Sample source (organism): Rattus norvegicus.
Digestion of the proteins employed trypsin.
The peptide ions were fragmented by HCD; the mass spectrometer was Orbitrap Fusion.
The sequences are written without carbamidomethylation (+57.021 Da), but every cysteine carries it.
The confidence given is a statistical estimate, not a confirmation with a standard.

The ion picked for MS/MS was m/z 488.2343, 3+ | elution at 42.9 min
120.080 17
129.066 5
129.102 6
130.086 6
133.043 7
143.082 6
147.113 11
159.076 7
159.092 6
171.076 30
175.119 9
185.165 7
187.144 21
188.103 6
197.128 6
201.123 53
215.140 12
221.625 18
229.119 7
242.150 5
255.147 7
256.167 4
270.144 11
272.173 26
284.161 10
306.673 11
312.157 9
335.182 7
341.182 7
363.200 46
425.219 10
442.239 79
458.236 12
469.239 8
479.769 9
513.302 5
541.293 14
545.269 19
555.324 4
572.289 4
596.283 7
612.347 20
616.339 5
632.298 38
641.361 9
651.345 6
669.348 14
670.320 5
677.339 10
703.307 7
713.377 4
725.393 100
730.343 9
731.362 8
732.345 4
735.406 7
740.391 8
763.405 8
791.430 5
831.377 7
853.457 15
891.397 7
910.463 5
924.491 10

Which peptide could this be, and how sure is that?
- DITLECVSSGEPR [0.99]

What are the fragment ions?
201.123 (a2+) | 632.298 (y6+) | 272.173 (y2+) | 545.269 (y5+) | 458.236 (y4+) | 312.157 (b3-H2O+) | 175.119 (y1+) | 731.362 (y7+) | 133.043 (imm C(cam)) | 229.119 (b2+) | 255.147 (y2-NH3+) | 891.397 (y8+) | 831.377 (b7+) | 572.289 (b5+)

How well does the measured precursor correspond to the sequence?
The theoretical value, m/z 488.2329, yields a relative error of +2.8 ppm.